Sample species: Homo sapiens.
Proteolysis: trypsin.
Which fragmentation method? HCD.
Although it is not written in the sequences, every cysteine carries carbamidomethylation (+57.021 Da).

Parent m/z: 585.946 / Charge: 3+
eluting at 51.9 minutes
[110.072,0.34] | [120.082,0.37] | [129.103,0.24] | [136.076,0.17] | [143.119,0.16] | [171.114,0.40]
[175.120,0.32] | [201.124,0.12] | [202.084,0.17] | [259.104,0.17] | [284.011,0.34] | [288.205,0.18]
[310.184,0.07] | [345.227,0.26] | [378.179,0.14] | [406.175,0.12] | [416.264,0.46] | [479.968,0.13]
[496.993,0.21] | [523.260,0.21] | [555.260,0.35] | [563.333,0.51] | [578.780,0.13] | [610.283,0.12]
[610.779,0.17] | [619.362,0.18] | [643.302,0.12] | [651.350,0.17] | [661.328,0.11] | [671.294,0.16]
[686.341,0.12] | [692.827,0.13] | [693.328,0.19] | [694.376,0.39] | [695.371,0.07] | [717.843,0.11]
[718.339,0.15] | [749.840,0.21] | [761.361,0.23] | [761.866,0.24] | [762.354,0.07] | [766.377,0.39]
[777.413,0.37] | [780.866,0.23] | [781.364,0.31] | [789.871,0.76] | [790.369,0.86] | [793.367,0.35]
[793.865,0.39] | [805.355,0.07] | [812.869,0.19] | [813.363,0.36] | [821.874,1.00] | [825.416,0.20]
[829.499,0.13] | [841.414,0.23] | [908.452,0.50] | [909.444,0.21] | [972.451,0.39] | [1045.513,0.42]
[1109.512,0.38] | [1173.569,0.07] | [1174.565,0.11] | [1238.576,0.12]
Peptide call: IGSNFQHMM[Oxidation]MFAGLR - toss-up, 60% or IGSNFQHM[Oxidation]MMFAGLR - long shot, 35%
These differ only in where the modification sits.
Protein match: Sodium/hydrogen exchanger 6 (SLC9A6, Q92581)
Residues: 476-490
Measured neutral mass: 1754.816 Da
Assignments for the first candidate: 821.874: y14(2+); 790.369: y14-64(2+) M+1; 789.871: y14-64(2+); 563.333: y5; 908.452: y8-64; 416.264: y4; 1045.513: y9-64; 171.114: b2; 694.376: y6; 793.865: y13(2+) M+1; 972.451: y8; 1109.512: y9; 120.082: imm F; 777.413: y7-64; 813.363: y14-17(2+); 555.260: y9(2+); 793.367: y13(2+); 110.072: imm H; 175.120: y1; 345.227: y3; 761.866: y13-64(2+) M+1; 841.414: y7; 761.361: y13-64(2+); 749.840: y12(2+); 523.260: y9-64(2+); 693.328: y11(2+) M+1; 812.869: y14-18(2+); 288.205: y2; 259.104: internal GSN; 610.779: y10-17(2+); 202.084: internal SN; 143.119: a2; 718.339: y12-64(2+) M+1; 692.827: y11(2+); 406.175: internal GSNF; 717.843: y12-64(2+); 1173.569: y10-64